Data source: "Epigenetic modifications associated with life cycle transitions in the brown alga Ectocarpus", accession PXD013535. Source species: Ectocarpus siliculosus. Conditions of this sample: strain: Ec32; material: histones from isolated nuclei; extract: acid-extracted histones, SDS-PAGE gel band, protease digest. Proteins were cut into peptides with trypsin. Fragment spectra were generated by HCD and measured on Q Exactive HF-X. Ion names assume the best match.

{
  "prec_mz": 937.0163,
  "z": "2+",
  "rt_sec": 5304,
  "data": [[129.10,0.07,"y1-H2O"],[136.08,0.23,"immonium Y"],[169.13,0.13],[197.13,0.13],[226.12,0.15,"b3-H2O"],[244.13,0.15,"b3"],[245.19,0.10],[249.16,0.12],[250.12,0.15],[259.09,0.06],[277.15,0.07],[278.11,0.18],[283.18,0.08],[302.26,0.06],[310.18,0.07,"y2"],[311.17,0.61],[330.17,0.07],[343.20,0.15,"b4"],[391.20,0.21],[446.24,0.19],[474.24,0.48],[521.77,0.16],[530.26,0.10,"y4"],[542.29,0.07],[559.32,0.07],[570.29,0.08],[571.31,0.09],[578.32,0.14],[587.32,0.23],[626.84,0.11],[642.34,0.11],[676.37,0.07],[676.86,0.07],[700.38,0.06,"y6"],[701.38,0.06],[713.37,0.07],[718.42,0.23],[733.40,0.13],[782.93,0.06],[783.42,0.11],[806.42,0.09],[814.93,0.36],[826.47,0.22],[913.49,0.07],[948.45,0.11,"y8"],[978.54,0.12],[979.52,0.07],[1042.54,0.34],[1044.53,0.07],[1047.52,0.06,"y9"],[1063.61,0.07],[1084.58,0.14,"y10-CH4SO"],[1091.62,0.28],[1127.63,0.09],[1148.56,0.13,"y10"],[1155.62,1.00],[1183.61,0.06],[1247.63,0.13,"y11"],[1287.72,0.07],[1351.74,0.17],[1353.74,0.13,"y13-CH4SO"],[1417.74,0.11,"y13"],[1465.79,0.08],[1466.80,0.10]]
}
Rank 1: GSVVLGLVTVTM[Oxidation]AVGYYK
Match confidence: 90%
Mods: oxidation on M12; Chemical formula: C86H141N19O25S; Precursor error: +6.1 ppm; Matched intensity: 19%; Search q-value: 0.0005; Taxon: Ectocarpus siliculosus; Neutral mass: 1872.018 Da; Order not shown by the fragments: G1-V3, G6-L7, T11-M12, A13-V14, G15-Y16, Y17-K18